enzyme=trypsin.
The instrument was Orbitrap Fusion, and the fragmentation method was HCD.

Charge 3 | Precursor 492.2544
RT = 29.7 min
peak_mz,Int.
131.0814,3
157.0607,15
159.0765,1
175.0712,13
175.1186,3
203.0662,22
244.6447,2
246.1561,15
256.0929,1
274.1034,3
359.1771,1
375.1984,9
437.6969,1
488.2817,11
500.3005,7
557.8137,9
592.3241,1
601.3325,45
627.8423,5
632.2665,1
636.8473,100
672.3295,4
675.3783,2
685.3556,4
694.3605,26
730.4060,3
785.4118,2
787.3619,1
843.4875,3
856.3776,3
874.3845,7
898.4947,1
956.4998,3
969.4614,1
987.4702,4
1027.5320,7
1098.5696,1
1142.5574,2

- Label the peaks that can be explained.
  y1 +R 175.1186
y2 +A 246.1561
y3 +E 375.1984
y4 +L 488.2817
y4 2+ 244.6447
y6 +EL 730.4060
y7 +L 843.4875
y8 2+ +R 500.3005
y9 2+ +D 557.8137
y10 2+ +S 601.3325
y11 2+ +A 636.8473
y12 2+ +D 694.3605
b2 +SD 203.0662
b3 +A 274.1034
b6 +SDR 632.2665
b8 +LE 874.3845
b8 2+ 437.6969
b9 +L 987.4702
y10-H2O 2+ 592.3241
y11-H2O 2+ 627.8423
y12-H2O 2+ 685.3556
b3-H2O 256.0929
b8-H2O 856.3776
b9-H2O 969.4614
a2 175.0712
int. AS-CO 131.0814
int. AS 159.0765

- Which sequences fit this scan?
    SDASDRLELLEAR, probability 99%